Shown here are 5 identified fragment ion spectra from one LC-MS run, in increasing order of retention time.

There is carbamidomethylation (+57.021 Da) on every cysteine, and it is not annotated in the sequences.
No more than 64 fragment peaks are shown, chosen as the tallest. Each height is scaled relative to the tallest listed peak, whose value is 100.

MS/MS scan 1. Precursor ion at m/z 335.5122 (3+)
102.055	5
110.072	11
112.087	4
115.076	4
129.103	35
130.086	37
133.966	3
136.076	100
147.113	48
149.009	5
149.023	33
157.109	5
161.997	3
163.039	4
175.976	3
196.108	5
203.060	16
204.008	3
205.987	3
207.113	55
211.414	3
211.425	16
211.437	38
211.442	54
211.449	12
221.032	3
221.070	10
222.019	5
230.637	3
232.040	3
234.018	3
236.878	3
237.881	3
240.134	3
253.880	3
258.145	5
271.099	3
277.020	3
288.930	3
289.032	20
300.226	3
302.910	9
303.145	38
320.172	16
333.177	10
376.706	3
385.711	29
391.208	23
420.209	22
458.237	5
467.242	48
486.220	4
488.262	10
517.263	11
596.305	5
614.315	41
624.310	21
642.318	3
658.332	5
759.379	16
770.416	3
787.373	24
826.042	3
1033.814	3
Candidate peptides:
- AYRPPSGEK, probability 99%
PTMs: none; Formula: C44H69N13O14; Share of listed intensity explained: 56%; Backbone bonds with an ion: 7 of 8; Protein's organism: Homo sapiens
Assignments: imm(Y) at 136.076, a2+ at 207.113, y8++ at 467.242, y1+ at 147.113, y6+ at 614.315, y1-NH3+ at 130.086, y1-H2O+ at 129.103, y7++ at 385.711, b3+ at 391.208, y4+ at 420.209, YR internal at 320.172, y5+ at 517.263, y3+ at 333.177, b4+ at 488.262, y2-H2O+ at 258.145, imm(E) at 102.055, y8-H2O++ at 458.237, y6-H2O+ at 596.305, b3++ at 196.108, imm(R-NH3) at 112.087, y7+ at 770.416, y7-H2O++ at 376.706

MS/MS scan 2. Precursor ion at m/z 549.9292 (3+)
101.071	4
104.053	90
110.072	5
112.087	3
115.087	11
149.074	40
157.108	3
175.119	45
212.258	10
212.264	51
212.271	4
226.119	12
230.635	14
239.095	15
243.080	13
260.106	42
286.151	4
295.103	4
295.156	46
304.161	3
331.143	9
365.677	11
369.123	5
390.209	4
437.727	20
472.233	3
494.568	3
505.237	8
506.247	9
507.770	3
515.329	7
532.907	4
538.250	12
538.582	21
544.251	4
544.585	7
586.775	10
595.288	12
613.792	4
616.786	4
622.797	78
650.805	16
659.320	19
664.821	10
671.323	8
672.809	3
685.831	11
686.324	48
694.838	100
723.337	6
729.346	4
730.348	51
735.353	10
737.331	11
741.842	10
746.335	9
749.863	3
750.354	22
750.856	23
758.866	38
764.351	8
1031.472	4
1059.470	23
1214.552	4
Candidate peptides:
- MQAQWEREERER, probability 99%
PTMs: none; Formula: C67H106N24O23S; Share of listed intensity explained: 60%; Backbone bonds with an ion: 9 of 11; Protein's organism: Homo sapiens
Assignments: y10++ at 694.838, imm(M) at 104.053, y10-NH3++ at 686.324, y4++ at 295.156, y1+ at 175.119, b2+ at 260.106, y11++ at 758.866, y11-NH3++ 13C at 750.856, b8+ at 1059.470, y11-NH3++ at 750.354, y6++ at 437.727, y9++ at 659.320, y9-NH3++ at 650.805, y3++ at 230.635, b2-NH3+ at 243.080, y8++ at 595.288, y10-H2O++ at 685.831, b11++ at 737.331, y8-NH3++ at 586.775, y11+++ at 506.247, b3+ at 331.143, parent-NH3+++ 13C at 544.585, y2-H2O+ at 286.151, a8+ at 1031.472, parent-NH3+++ at 544.251, imm(Q) at 101.071, y1-H2O+ at 157.108, imm(R-NH3) at 112.087, y11-H2O++ at 749.863, b10++ at 672.809, WER internal at 472.233, y2+ at 304.161

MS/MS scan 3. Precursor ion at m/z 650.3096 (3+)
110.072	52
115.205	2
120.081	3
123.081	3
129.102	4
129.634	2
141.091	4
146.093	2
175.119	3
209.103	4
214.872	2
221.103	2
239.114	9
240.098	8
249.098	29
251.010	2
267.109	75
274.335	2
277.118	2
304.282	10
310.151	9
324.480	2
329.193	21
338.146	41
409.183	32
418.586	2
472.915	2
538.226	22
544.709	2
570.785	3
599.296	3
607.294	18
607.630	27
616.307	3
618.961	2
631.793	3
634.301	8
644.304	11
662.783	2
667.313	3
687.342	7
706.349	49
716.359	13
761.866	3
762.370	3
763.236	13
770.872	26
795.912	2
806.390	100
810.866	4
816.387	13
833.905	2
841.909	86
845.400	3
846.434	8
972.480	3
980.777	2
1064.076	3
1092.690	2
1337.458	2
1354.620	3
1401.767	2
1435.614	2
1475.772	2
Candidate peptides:
- [Acetyl]-SHAAEPARDGVEASAEGPR, probability 99%
PTMs: acetylation on the N-terminus; Formula: C79H125N27O31; Share of listed intensity explained: 83%; Backbone bonds with an ion: 11 of 18; Protein's organism: Homo sapiens
Assignments: y16++ at 806.390, y17++ at 841.909, b2+ at 267.109, imm(H) at 110.072, y14++ at 706.349, b3+ at 338.146, b4+ at 409.183, b2-H2O+ at 249.098, y18+++ 13C at 607.630, y15++ at 770.872, b5+ at 538.226, y3+ at 329.193, y18+++ at 607.294, y8+ at 816.387, parent-H2O+++ at 644.304, a2+ at 239.114, a3+ at 310.151, y7+ at 687.342, b16++ at 810.866, HA internal at 209.103, y10+ at 972.480, b12++ at 631.793, b13++ at 667.313, y1+ at 175.119, y6+ at 616.307, y15-H2O++ 13C at 762.370, y15-H2O++ at 761.866

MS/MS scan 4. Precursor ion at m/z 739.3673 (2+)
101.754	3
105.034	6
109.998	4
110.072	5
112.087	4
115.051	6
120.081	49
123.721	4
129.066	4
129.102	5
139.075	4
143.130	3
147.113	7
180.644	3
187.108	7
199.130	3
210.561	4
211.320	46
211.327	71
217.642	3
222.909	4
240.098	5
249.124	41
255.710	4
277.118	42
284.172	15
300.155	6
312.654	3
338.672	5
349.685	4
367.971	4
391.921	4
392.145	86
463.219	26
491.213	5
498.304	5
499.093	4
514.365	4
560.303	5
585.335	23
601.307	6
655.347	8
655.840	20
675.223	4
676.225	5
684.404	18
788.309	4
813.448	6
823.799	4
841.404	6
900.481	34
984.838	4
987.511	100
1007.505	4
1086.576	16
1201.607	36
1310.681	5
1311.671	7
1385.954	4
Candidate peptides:
- FEDVSSEVSTLHK, probability 99%
PTMs: none; Formula: C64H100N16O24; Share of listed intensity explained: 64%; Backbone bonds with an ion: 10 of 12; Protein's organism: Homo sapiens
Assignments: y9+ at 987.511, b3+ at 392.145, imm(F) at 120.081, b2+ at 277.118, a2+ at 249.124, y11+ at 1201.607, y8+ at 900.481, a4+ at 463.219, y5+ at 585.335, y6+ at 684.404, y10+ at 1086.576, y2+ at 284.172, y1+ at 147.113, VS internal at 187.108, y7+ at 813.448, y11++ at 601.307, b4+ at 491.213, imm(H) at 110.072, y1-H2O+ at 129.102, y4+ at 498.304

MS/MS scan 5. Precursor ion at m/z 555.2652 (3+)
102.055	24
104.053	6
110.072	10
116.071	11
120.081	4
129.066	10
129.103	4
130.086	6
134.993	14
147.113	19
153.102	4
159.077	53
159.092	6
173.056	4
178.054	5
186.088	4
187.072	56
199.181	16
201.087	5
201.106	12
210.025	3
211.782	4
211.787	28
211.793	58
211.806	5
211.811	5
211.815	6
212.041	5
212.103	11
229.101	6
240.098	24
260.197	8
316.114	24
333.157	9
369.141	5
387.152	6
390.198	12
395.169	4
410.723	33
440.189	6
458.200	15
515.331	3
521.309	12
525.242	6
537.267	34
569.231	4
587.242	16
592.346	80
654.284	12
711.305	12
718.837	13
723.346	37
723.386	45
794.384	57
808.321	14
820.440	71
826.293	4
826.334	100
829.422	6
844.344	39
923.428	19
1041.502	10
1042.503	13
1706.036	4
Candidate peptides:
- EQEREGDPMANFIK, probability 99%
PTMs: none; Formula: C70H110N20O25S; Share of listed intensity explained: 58%; Backbone bonds with an ion: 7 of 13; Protein's organism: Homo sapiens
Assignments: b7-H2O+ at 826.334, y5+ at 592.346, y7+ at 820.440, EG internal at 187.072, EG-CO internal at 159.077, y6+ at 723.386, b7+ at 844.344, y7++ at 410.723, b2-H2O+ at 240.098, a1+ at 102.055, y1+ at 147.113, REGD internal at 458.200, PM-CO internal at 201.106, b6-H2O+ at 711.305, b5-H2O+ at 654.284, y4+ at 521.309, ANF internal at 333.157, y2+ at 260.197, imm(M) at 104.053, y1-NH3+ at 130.086, b3+ at 387.152, PM internal at 229.101, b4-H2O+ at 525.242, b3-H2O+ at 369.141, GD internal at 173.056, AN internal at 186.088, y1-H2O+ at 129.103, imm(F) at 120.081

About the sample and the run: Sample source (organism): Homo sapiens. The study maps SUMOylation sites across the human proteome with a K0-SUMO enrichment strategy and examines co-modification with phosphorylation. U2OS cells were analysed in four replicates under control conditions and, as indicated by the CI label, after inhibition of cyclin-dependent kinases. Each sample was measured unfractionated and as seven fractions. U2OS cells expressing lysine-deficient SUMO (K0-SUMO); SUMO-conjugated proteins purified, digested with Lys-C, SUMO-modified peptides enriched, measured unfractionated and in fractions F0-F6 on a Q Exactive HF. Sample conditions: strain: U2OS; material: cells; extract: SUMO-modified peptides enriched; method: Q Exactive HF, fractionated; fraction: fraction 1. Spectra were acquired by HCD fragmentation.